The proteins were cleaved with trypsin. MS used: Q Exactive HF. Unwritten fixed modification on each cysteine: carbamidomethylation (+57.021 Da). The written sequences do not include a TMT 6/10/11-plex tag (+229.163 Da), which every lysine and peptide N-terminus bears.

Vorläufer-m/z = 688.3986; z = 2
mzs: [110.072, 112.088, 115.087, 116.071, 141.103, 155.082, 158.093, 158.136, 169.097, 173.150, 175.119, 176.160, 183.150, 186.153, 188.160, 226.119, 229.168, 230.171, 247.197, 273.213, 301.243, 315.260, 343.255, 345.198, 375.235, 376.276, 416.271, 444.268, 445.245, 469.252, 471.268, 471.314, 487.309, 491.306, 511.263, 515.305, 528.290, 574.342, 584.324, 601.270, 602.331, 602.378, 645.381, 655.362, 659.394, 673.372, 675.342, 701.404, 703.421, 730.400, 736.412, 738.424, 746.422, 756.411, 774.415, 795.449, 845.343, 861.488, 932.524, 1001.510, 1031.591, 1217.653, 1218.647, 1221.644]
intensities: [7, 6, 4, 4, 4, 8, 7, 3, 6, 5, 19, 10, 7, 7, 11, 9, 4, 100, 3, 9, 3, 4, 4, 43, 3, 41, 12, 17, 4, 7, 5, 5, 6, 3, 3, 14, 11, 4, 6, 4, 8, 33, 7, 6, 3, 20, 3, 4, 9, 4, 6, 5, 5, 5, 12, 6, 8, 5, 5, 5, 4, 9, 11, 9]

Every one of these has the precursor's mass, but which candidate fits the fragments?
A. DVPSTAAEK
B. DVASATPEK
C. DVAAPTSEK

Choice B (DVASATPEK). Ion matches (b and y): 5 for A, 12 for B and 7 for C.

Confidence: 0.99
Labelled peaks: 230.171: cleaved tag, 345.198: b1, 376.276: y1, 416.271: a2, 444.268: b2, 487.309: a3, 515.305: b3, 574.342: a4, 584.324: b4-H2O, 602.331: b4, 602.378: y3, 645.381: a5, 655.362: b5-H2O, 673.372: b5, 703.421: y4, 746.422: a6, 756.411: b6-H2O, 774.415: b6, 861.488: y6, 932.524: y7, 1031.591: y8
Apparently also in the isolation window: LQTENGELSR (2+), giving 175.119: y1, 375.235: y3, 471.314: b2, 675.342: y6, 701.404: b4, 1001.510: b7